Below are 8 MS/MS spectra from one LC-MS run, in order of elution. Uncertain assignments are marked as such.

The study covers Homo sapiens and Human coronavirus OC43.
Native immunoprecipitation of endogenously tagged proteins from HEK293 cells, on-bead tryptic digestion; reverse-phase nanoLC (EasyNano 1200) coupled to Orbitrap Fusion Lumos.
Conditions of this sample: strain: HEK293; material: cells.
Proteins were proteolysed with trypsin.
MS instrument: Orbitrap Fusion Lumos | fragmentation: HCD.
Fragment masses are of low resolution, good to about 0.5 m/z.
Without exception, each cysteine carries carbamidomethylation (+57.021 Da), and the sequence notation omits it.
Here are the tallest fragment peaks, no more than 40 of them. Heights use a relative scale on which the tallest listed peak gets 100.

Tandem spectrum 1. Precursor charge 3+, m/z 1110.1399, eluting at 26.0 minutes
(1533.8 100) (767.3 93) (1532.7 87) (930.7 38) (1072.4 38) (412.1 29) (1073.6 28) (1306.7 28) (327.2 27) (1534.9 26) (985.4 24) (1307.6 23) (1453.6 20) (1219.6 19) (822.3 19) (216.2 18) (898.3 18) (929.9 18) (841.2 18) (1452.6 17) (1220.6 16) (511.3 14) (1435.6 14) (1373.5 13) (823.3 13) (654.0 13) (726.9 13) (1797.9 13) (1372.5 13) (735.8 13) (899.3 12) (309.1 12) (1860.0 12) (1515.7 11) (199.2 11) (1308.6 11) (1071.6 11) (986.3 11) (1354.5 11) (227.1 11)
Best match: TNSDSALHQS(+79.97)TM(+15.99)TPTQPESFSSGSQDVHQK
Probability correct: 0.25
Lower-ranked matches: TNS(+79.97)DSALHQSTM(+15.99)TPTQPESFSSGSQDVHQK 0.20; TNSDSALHQSTM(+15.99)T(+79.97)PTQPESFSSGSQDVHQK 0.15; TNSDS(+79.97)ALHQSTM(+15.99)TPTQPESFSSGSQDVHQK 0.15
Too few site-determining ions to place the modification firmly.
Peaks accounted for under the best match:
- 216.2: b2+
- 412.1: y3+
- 511.3: y4+
- 654.0: y12++ or y18+++
- 767.3: y14++
- 822.3: y15-NH3++ or y15-H2O++
- 841.2: y7+
- 898.3: y8+
- 899.3: y8+ isotope
- 929.9: y17++
- 985.4: y9+
- 986.3: y9+ isotope
- 1072.4: y10+
- 1073.6: y10+ isotope
- 1219.6: y11+
- 1220.6: y11+ isotope
- 1306.7: y12+
- 1307.6: y12+ isotope
- 1372.5: b13-H3PO4+
- 1373.5: b13-H3PO4+ isotope
- 1435.6: y13+
- 1452.6: b13-H2O+
- 1453.6: b13-NH3+
- 1515.7: y14-NH3+
- 1532.7: y14+
- 1533.8: y14+ isotope

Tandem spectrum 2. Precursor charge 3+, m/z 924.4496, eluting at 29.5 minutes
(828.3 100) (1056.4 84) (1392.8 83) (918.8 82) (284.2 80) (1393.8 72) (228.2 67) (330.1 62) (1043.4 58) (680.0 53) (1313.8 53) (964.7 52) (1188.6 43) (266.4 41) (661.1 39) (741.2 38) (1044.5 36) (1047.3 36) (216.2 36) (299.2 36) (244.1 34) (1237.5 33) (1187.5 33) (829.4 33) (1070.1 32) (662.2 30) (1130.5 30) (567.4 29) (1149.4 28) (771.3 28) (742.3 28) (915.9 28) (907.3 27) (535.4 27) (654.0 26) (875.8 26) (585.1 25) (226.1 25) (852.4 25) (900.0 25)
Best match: LNAPQHPPVDVEDGDGSSQSSSALVHK
Probability correct: 0.99
Lower-ranked matches: n/a
Peaks accounted for:
- 228.2: b2+
- 284.2: y2+
- 299.2: b3+
- 535.4: b10++ or y16+++
- 567.4: y5+
- 654.0: y6+
- 661.1: b6+
- 680.0: y14++
- 741.2: y7+
- 828.3: y8+
- 829.4: y8+ isotope
- 852.4: y17++
- 875.8: b26+++
- 1043.4: y10+
- 1044.5: y10+ isotope
- 1056.4: y21++
- 1130.5: y11+
- 1187.5: y12+
- 1188.6: y23++
- 1237.5: y24++

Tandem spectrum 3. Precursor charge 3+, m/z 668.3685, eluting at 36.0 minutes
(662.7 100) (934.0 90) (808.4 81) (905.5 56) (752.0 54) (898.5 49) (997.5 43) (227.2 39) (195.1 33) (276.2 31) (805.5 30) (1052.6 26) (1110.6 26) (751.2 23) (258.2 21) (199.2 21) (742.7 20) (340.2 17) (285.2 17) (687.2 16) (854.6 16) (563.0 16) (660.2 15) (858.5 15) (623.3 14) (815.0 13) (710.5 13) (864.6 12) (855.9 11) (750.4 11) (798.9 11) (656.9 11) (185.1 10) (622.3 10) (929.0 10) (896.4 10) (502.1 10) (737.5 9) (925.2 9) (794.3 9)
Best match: HGTVASRPPVQIEELIEK
Probability correct: 0.85
Lower-ranked matches: n/a
Peaks accounted for:
- 195.1: b2+
- 258.2: y2-H2O+
- 276.2: y2+
- 502.1: b10++
- 622.3: b12++
- 662.7: prec-H2O+++
- 687.2: b13++
- 808.4: b15++
- 854.6: y15++
- 864.6: b16++
- 905.5: y16++
- 929.0: b17++

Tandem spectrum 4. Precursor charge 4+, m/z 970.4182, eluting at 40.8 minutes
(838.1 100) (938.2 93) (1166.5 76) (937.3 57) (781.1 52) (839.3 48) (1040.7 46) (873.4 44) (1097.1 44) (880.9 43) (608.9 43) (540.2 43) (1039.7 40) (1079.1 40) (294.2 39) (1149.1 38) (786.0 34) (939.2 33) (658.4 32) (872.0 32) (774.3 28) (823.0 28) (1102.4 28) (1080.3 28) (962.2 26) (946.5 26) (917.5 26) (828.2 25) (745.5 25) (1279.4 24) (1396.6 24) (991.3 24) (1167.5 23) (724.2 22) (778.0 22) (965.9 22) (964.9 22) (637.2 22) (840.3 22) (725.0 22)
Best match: RTSDPS(+79.97)AAVNHVSSTTSLGENYEDDDLVNSDEVM(+15.99)K
Probability correct: 0.25
Lower-ranked matches: RTS(+79.97)DPSAAVNHVSSTTSLGENYEDDDLVNSDEVM(+15.99)K 0.25; RT(+79.97)SDPSAAVNHVSSTTSLGENYEDDDLVNSDEVM(+15.99)K 0.10; RTSDPSAAVNHVS(+79.97)STTSLGENYEDDDLVNSDEVM(+15.99)K 0.10
Too few site-determining ions to place the modification firmly.
Peaks accounted for under the best match:
- 294.2: y2+
- 540.2: b10++ or b5-NH3+
- 608.9: b11++
- 637.2: y5+
- 658.4: b12++
- 724.2: y6+ or b6+
- 745.5: b14++
- 778.0: b7-NH3+
- 838.1: y7+
- 839.3: y7+ isotope
- 880.9: b17-H2O++
- 937.3: y8+
- 946.5: b18++
- 1039.7: b20++
- 1079.1: b10+
- 1080.3: b10+ isotope

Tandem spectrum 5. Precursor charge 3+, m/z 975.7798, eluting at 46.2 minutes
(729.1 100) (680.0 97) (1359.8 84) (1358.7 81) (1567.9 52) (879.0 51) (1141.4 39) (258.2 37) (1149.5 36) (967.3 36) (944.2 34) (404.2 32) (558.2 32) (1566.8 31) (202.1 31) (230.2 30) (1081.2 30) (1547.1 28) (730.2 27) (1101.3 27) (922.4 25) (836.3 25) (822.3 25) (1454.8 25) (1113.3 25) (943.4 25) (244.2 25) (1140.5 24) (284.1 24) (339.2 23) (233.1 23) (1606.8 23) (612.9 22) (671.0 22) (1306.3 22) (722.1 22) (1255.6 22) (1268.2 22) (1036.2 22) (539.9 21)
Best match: SNIPCHLVDISCGLPCSATLPCGMHK selected as M+1
Probability correct: 0.90
Lower-ranked matches: n/a
Peaks accounted for:
- 202.1: b2+
- 284.1: y2+
- 680.0: y12++
- 729.1: y6+
- 730.2: y6+ isotope
- 822.3: b7+
- 836.3: y15-NH3++ or y15-H2O++
- 943.4: y8+
- 1036.2: b9+
- 1101.3: y10+
- 1149.5: b10+
- 1255.6: b23++
- 1358.7: y12+
- 1359.8: y12+ isotope
- 1566.8: b14+

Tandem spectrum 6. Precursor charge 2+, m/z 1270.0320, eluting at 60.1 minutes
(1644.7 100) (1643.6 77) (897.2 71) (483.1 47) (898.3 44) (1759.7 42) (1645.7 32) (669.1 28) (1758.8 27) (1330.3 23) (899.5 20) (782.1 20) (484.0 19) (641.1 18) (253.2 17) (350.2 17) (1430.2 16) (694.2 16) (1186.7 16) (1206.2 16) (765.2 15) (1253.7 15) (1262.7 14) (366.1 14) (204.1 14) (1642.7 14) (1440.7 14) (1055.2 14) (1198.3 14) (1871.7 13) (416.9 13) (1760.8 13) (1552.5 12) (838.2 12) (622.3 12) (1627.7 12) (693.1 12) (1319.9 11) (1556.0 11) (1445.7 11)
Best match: HDDDWIDPTDMLNYDAASGTMR
Probability correct: 0.90
Lower-ranked matches: n/a
Peaks accounted for:
- 253.2: b2+
- 350.2: b3-H2O+
- 483.1: b4+
- 484.0: b4+ isotope
- 622.3: y6+
- 641.1: a5+
- 669.1: b5+
- 693.1: y7+
- 782.1: b6+
- 897.2: b7+
- 898.3: b7+ isotope
- 1198.3: y11+
- 1642.7: y15+

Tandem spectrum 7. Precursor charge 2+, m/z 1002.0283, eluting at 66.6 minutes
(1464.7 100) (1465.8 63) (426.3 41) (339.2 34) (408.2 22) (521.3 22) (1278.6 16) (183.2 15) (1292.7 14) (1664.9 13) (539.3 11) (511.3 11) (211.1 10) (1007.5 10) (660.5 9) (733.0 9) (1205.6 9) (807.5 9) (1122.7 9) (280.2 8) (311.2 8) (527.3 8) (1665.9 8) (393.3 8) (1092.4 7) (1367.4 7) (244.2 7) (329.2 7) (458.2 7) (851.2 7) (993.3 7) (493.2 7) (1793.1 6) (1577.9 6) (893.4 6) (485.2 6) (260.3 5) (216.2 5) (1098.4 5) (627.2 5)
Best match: PIQSLPNMDSIFSEALLK
Probability correct: 0.99
Lower-ranked matches: n/a
Peaks accounted for:
- 183.2: a2+
- 211.1: b2+
- 260.3: y2+
- 311.2: a3+
- 339.2: b3+
- 408.2: b4-H2O+
- 426.3: y4-H2O+ or b4+
- 511.3: a5+
- 521.3: b5-H2O+
- 539.3: b5+
- 627.2: y11++
- 660.5: y6+
- 733.0: y13++
- 807.5: y7+
- 993.3: prec-H2O++
- 1007.5: y9+
- 1122.7: y10+
- 1464.7: y13+
- 1465.8: y13+ isotope
- 1577.9: y14+
- 1664.9: y15+
- 1665.9: y15+ isotope

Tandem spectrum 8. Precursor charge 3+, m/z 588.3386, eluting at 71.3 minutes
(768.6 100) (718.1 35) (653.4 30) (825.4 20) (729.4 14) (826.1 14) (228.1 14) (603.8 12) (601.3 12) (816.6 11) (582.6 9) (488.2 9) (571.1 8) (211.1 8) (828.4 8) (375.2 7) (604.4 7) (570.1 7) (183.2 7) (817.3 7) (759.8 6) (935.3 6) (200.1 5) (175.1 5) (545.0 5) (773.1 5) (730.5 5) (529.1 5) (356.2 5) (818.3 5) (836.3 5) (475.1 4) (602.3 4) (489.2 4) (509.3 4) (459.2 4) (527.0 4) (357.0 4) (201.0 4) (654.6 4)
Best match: not identified